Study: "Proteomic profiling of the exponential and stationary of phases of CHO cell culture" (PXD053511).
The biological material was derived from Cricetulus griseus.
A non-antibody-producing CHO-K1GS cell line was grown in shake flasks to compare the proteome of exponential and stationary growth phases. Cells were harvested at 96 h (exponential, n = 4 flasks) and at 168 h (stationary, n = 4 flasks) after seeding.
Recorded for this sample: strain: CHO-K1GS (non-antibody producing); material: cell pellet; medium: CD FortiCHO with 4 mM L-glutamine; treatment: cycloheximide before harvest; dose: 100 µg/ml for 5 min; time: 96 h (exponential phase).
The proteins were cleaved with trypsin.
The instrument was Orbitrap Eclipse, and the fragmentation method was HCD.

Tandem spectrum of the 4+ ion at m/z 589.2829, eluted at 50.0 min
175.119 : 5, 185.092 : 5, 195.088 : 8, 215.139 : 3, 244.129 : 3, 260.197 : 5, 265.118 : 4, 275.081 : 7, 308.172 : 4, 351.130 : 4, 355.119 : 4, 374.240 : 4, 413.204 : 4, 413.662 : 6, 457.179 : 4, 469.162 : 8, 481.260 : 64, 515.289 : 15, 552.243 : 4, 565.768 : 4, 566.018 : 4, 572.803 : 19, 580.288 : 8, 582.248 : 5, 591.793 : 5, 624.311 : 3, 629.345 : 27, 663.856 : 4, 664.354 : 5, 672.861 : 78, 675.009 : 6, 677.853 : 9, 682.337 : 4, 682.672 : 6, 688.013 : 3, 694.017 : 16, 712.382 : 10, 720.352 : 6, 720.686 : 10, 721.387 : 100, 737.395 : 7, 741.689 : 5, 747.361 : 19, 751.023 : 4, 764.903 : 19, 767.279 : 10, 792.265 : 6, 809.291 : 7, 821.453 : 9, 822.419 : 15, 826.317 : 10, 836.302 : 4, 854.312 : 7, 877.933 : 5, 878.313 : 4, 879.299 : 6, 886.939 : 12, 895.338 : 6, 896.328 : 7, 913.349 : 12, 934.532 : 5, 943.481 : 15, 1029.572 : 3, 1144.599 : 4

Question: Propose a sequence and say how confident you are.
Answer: NC(+57.02)GHLEDSPSLDQLREENLK
ID confidence: 99%
Close rivals: none

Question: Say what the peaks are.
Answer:
185.092: int SP
195.088: int GH
260.197: y2+
275.081: b2+
308.172: int GHL
355.119: int C(+57.02)GH
374.240: y3+
413.204: int PSLD
413.662: b7++
457.179: b8++
469.162: b4+
481.260: y12+++
515.289: y8++
572.803: y9++
582.248: b5+
629.345: y10++
663.856: y11-H2O++
664.354: y11-NH3++
672.861: y11++
675.009: y17+++
694.017: y18+++
712.382: y12-H2O++
721.387: y12++
747.361: y19+++
764.903: y13++
809.291: b7-NH3+
822.419: y14++
826.317: b7+
877.933: y15-H2O++
886.939: y15++
895.338: b8-H2O+
896.328: b8-NH3+
913.349: b8+
943.481: y16++
1029.572: y8+
1144.599: y9+

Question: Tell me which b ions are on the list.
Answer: b2, b4, b5, b7 and b8.

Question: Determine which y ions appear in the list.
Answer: y2, y3, y8, y9, y10, y11, y12, y13, y14, y15, y16, y17, y18 and y19.